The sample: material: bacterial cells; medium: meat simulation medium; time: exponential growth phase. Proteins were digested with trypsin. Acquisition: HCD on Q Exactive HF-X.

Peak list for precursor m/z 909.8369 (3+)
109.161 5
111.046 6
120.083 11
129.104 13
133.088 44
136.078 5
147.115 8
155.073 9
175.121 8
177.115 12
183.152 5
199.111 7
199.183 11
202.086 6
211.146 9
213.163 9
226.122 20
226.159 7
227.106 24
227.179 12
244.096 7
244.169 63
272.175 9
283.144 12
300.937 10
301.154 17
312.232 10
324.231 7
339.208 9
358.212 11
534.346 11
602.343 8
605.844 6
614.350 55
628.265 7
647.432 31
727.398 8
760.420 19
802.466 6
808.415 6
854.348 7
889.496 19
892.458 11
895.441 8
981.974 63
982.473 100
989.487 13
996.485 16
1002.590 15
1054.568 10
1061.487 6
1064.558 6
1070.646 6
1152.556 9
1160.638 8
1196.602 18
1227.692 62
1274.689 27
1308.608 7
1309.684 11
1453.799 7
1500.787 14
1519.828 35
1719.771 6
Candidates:
1) IIAVHIPGTEENPEPQLSTVMINPK (90%)
Mods: none; Explained intensity: 40%; Cleavages seen: 12 of 24; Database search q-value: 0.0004; Source protein: Peptide deformylase (def, A0AAW9JYB0); Species: Carnobacterium maltaromaticum; Observed mass: 2726.489 Da; Stretches of unproven order: A3-H5, P7-E11, P13-E14, P15-L17, T19-V20, M21-I22
Peak assignments: 244.17 y2; 1227.69 y11; 614.35 y11++; 647.43 b6; 1274.69 b12; 889.50 y8; 1500.79 b14; 129.10 y1-H2O; 227.18 b2; 199.18 a2; 534.35 b5; 358.21 y3; 1054.57 b20-H2O++; 339.21 internal-PQL; 727.40 y13++; 1160.64 b11; 602.34 y5; 147.12 y1; 628.27 internal-PGTEEN; 1453.80 y13; 226.16 y2-H2O; 802.47 y7